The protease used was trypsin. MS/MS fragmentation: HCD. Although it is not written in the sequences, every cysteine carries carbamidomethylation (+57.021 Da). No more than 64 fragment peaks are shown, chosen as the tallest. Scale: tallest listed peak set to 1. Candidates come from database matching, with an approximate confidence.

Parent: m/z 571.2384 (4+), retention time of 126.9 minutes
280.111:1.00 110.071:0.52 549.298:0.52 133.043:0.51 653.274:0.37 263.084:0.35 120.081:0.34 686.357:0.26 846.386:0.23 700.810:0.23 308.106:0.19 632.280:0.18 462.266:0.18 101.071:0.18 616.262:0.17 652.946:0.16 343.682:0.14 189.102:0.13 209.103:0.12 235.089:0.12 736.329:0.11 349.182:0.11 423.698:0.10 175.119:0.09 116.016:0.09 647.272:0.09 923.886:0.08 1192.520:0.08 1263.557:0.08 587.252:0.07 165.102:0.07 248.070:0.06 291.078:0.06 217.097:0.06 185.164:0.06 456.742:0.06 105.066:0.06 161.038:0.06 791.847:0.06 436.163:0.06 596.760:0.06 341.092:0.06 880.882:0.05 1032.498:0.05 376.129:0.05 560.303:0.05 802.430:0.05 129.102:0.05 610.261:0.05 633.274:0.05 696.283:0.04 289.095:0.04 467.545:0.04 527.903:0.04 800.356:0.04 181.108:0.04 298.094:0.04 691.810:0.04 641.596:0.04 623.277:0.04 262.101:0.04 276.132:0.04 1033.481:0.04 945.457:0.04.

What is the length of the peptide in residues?
Length: 19 residues.

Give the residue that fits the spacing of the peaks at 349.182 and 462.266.
The distance between the peaks is 113.084, which fits the residue mass of leucine or isoleucine (L/I), 113.084.

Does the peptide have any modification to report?
No modification to report.

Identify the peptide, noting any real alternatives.
1. CFQSCQAHACSVCHSLSSR 99%

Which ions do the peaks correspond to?
101.071 = immonium Q | 110.071 = immonium H | 120.081 = immonium F | 133.043 = a1 | 175.119 = y1 | 181.108 = int(AH-CO) | 209.103 = int(AH) | 248.070 = int(SC) | 276.132 = int(FQ) | 280.111 = a2 | 289.095 = int(CQ) | 298.094 = int(CH) | 308.106 = b2 | 343.682 = y6++ | 349.182 = y3 | 376.129 = int(QSC) | 423.698 = y7++ | 436.163 = b3 | 462.266 = y4 | 467.545 = y12+++ | 549.298 = y5 | 587.252 = y15+++ | 596.760 = y10++ | 616.262 = y16+++ | 623.277 = y11-H2O++ | 632.280 = y11++ | 686.357 = y6 | 691.810 = y12-H2O++ | 700.810 = y12++ | 736.329 = y13++ | 791.847 = y14-NH3++ | 800.356 = y14++ | 846.386 = y7 | 923.886 = y16++ | 945.457 = y8 | 1032.498 = y9 | 1192.520 = y10 | 1263.557 = y11

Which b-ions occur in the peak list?
b2 and b3.

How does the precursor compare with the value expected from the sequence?
Taking 571.2384 as the calculated m/z, the error equals 0.0 ppm.

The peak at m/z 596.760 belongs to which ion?
The annotation at m/z 596.760 is y10++, which stands for the last 10 residues (CSVCHSLSSR), charge 2+.